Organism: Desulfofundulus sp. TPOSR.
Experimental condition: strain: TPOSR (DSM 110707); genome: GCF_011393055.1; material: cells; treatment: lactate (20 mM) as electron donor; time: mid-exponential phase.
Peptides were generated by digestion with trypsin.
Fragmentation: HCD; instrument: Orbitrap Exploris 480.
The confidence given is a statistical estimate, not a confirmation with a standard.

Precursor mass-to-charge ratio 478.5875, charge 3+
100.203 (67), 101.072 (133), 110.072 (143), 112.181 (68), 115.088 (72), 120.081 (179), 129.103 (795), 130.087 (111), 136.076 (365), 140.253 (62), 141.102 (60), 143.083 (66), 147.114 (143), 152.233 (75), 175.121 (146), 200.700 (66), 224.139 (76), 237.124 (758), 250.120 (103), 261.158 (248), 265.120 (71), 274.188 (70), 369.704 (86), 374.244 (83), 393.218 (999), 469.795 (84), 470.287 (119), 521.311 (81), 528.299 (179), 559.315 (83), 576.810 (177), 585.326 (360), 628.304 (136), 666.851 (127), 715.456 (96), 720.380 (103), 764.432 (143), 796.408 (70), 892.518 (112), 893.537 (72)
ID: TYNYKDKFIGGK
Match confidence: 99%
Could also be: none in contention
Chemical formula: C67H100N16O19; Monoisotopic mass: 1432.7351 Da; Precursor error: +3.9 ppm; Explained intensity: 56%; Observed mass: 1432.741 Da
Peak assignments: 120.081 [immonium F], 129.103 [y1-18], 130.087 [y1-17], 136.076 [immonium Y], 147.114 [y1], 237.124 [a2], 261.158 [y3], 265.120 [b2], 374.244 [y4], 521.311 [y5], 528.299 [y9(2+)], 576.810 [y10-17(2+)], 585.326 [y10(2+)], 666.851 [y11(2+)], 764.432 [y7], 892.518 [y8]